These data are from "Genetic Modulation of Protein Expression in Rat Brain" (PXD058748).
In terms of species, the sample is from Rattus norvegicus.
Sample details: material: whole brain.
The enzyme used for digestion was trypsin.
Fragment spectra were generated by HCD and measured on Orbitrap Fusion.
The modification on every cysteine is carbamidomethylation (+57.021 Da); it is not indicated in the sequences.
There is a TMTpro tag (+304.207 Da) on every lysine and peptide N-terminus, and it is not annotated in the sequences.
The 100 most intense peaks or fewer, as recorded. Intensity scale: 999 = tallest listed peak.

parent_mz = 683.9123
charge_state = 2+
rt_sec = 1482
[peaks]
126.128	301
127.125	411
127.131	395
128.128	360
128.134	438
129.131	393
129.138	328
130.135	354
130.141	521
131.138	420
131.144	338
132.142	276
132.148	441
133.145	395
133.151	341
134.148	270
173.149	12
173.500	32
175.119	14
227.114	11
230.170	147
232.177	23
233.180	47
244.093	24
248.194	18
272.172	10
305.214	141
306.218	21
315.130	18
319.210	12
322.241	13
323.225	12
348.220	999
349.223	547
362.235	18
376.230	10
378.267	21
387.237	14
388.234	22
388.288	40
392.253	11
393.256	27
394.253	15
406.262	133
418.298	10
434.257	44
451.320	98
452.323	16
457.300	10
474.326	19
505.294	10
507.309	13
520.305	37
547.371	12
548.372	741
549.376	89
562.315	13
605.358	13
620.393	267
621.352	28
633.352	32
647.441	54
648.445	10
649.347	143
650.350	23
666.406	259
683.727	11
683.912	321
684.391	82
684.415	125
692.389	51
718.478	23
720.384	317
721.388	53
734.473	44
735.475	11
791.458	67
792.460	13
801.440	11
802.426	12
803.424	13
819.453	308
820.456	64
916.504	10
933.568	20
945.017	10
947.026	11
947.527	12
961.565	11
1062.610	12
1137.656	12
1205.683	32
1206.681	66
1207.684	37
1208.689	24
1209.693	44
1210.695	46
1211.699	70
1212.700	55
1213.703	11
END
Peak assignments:
y1 451.320
y2 548.372
y3 647.441
y4 718.478
y6 961.565
b1 406.262
b2 520.305
b3 649.347
b4 720.384
b5 819.453
b6 916.504
b5-H2O 801.440
b5-NH3 802.426
a1 378.267
a3 621.352
a4 692.389
a5 791.458
precursor²⁺ 683.912
internal NE 244.093
internal NEA 315.130
intact tag 305.214
reporter ion 126.128
reporter ion 127.125
reporter ion 127.131
reporter ion 128.128
reporter ion 128.134
reporter ion 129.131
reporter ion 129.138
reporter ion 130.135
reporter ion 130.141
reporter ion 131.138
reporter ion 131.144
reporter ion 132.142
reporter ion 132.148
reporter ion 133.145
reporter ion 133.151
reporter ion 134.148
intact tag iso1 306.218
y1 iso1 452.323
y2 iso1 549.376
y3 iso1 648.445
b3 iso1 650.350
precursor²⁺ iso1 684.415
b4 iso1 721.388
a5 iso1 792.460
b5-NH3 iso1 803.424
b5 iso1 820.456
First choice: TNEAVPK
Probability: 98%
PTMs: only the fixed ones; Elemental formula: C48[13C]14H105N11[15N]4O18; Theoretical neutral mass: 1365.8113 Da; Intensity explained: 73%; Cleavages seen: 6 of 6; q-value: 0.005; Source protein: Contactin-5 (Cntn5, P97527); Protein positions: 768-774; Precursor neutral mass: 1365.810 Da; Residues whose order the peaks leave open: none